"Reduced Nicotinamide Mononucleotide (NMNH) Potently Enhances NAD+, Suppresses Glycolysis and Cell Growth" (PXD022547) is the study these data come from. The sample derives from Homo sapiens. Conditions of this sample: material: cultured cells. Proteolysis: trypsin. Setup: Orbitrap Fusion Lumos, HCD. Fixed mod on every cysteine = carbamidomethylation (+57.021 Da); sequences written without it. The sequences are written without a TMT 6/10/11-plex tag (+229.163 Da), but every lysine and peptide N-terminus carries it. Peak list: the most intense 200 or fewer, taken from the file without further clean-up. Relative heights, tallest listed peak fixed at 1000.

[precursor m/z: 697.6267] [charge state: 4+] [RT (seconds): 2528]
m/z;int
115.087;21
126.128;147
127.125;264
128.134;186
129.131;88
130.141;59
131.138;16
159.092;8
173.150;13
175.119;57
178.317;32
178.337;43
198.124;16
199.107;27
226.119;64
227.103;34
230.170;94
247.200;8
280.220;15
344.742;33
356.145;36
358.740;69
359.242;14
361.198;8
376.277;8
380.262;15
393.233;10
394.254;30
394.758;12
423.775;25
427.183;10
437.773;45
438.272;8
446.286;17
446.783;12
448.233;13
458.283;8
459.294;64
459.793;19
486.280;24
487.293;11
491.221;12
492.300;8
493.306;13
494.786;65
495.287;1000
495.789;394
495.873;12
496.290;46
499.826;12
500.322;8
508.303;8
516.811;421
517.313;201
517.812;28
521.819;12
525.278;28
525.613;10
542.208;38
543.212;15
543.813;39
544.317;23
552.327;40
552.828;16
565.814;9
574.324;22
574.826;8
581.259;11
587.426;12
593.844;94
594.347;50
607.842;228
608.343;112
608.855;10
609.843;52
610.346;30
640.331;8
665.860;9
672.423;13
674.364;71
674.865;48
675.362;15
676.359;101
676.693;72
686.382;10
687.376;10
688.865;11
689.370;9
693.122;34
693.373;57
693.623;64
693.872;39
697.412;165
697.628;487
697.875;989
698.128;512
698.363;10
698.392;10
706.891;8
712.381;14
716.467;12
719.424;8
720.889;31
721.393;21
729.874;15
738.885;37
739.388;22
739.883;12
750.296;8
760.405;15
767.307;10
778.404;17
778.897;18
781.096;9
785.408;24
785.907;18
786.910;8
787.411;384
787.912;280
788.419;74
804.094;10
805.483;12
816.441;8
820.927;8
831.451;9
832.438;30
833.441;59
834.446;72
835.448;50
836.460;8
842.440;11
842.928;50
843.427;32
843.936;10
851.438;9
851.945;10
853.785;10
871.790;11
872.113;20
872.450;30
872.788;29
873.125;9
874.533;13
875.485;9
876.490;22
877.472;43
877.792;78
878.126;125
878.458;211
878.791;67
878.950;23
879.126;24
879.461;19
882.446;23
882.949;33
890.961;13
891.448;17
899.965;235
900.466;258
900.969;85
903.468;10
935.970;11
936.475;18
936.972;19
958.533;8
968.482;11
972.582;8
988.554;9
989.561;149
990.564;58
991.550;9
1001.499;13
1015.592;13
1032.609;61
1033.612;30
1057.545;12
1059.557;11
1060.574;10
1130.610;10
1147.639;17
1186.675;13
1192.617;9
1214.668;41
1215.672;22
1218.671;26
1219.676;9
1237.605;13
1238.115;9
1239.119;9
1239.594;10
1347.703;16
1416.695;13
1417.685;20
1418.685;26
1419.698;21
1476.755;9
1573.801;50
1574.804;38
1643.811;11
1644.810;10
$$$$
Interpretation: KEASDPQPEEADGGLKSWR
Certainty: 0.99
Modifications: only the fixed ones; Chemical formula: C113[13C]12H198N29[15N]3O39; Theoretical neutral mass: 2786.4808 Da; Measured neutral mass: 2786.478 Da; Order taken from the database: G13-L15
Peaks accounted for: 495.287: b5++, 697.875: parent++++ 13C, 698.128: parent++++ 13C2, 697.628: parent++++, 516.811: y7++, 495.789: b5++ 13C, 787.411: y12++, 787.912: y12++ 13C, 127.125: tag reporter, 900.466: y14++ 13C, 899.965: y14++, 607.842: b7++, 517.313: y7++ 13C, 128.134: tag reporter, 989.561: b5, 126.128: tag reporter, 608.343: b7++ 13C, 230.170: cleaved tag, 129.131: tag reporter, 900.969: y14++ 13C2, 788.419: y12++ 13C2, 674.364: y10++, 358.740: b2++, 226.119: int. PQ, 693.623: parent-NH3++++ 13C, 1032.609: y7, 130.141: tag reporter, 990.564: b5 13C, 693.373: parent-NH3++++, 175.119: y1, 609.843: y9++, 1573.801: y12, 842.928: y13-NH3++, 674.865: y10++ 13C, 496.290: b5++ 13C2, 437.773: b4++, 1214.668: b7, 543.813: b6++, 693.872: parent-NH3++++ 13C2, 542.208: int. PEEAD, 1574.804: y12 13C, 738.885: y11++, 356.145: int. PEE, 227.103: int. PE, 693.122: parent-H2O++++, 843.427: y13-NH3++ 13C, 720.889: b9++, 610.346: y9++ 13C, 1033.612: y7 13C, 394.254: b3++, 517.812: y7++ 13C2, 525.278: y12+++, 199.107: int. PE-CO, 1218.671: y9, 486.280: b5-H2O++, 785.408: b10++, 544.317: b6++ 13C, 574.324: y8++, 1215.672: b7 13C, 739.388: y11++ 13C, 721.393: b9++ 13C, 785.907: b10++ 13C, 778.897: y12-NH3++, 778.404: y12-H2O++, 1147.639: y8, 891.448: y14-NH3++, 1347.703: y10, 198.124: int. PQ-CO, 131.138: tag reporter, 729.874: y11-H2O++, 543.212: int. PEEAD 13C, 675.362: y10++ 13C2, 359.242: b2++ 13C, 712.381: b9-NH3++, 874.533: b4, 1186.675: a7, 1015.592: y7-NH3, 448.233: y3, 890.961: y14-H2O++, 739.883: y11++ 13C2, 716.467: b2, 587.426: b1, 805.483: y4, 394.758: b3++ 13C, 581.259: int. PQPEE, 871.790: b18+++, 842.440: y13-H2O++, 525.613: y12+++ 13C, 851.945: y13++ 13C, 427.183: int. PEEA, 1130.610: y8-NH3, 565.814: y8-NH3++, 1476.755: y11, 1219.676: y9 13C, 665.860: y10-NH3++, 851.438: y13++, 820.927: b11++, 438.272: b4++ 13C, 574.826: y8++ 13C, 508.303: y7-NH3++, 361.198: y2, 159.092: immonium W